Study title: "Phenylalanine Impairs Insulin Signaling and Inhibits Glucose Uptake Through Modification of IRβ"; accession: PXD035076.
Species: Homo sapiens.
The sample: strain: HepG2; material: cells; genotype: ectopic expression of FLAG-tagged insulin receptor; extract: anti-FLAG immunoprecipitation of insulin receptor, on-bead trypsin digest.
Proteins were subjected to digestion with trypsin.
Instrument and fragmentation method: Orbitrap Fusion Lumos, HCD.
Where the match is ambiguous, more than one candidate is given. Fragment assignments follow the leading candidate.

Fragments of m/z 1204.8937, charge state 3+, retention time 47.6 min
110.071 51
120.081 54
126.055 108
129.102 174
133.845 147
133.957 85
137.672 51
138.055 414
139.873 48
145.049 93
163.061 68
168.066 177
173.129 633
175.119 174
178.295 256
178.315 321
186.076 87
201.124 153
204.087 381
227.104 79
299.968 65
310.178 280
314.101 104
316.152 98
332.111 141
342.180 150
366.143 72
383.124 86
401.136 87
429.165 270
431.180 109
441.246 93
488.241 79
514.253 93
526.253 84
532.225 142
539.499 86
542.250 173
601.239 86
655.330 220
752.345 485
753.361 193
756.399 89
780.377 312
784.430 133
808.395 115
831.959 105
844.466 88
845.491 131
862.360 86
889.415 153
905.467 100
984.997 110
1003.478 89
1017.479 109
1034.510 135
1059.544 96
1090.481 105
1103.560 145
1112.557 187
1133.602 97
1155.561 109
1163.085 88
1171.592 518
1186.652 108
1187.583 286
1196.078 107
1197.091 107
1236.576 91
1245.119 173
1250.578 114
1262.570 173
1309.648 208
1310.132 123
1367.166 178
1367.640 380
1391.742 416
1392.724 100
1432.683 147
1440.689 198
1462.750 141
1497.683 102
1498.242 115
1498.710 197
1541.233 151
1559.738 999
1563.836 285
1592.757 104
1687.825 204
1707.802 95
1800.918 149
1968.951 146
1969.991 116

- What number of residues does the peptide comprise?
  Residue count: 32.

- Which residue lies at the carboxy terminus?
  Lysine [K].

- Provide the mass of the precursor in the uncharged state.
  3611.659 Da. Working: subtract the proton mass 1.00728 from the m/z, then multiply by 3.

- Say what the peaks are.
  1559.74: y14, 173.13: a2, 1171.59: y21(2+), 752.35: y6, 780.38: y14(2+), 310.18: y2, 429.17: int PESD, 655.33: int PESDIL, 1309.65: y23(2+), 1687.83: y15, 1440.69: y25(2+), 1367.17: y24(2+), 129.10: y1-18, 1245.12: y22(2+), 1262.57: y11, 542.25: int PESDI, 889.42: y7, 201.12: b2, 1541.23: y27(2+), 1800.92: y16, 532.23: b5, 332.11: int DDT, 431.18: b4, 1090.48: y9, 314.10: int DDT-18, 1497.68: y26(2+), 316.15: b3, 1163.09: y21-17(2+), 601.24: b6-18, 862.36: b8-18, 526.25: y4, 120.08: immonium F, 110.07: immonium H

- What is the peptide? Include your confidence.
  SIDDTSNFDEFPESDILKPTVATSNHPETDYK, probability 99%

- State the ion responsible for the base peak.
  Peak at m/z 1559.738, assigned y14: the last 14 residues (PTVATSNHPETDYK), charge 1+.

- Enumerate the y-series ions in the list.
  y2, y4, y6, y7, y9, y11, y14, y15, y16, y21, y22, y23, y24, y25, y26 and y27.

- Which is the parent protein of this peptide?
  Serine/threonine-protein kinase 38 (STK38, Q15208), residues 403 to 434.

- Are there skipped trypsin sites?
  No site was missed.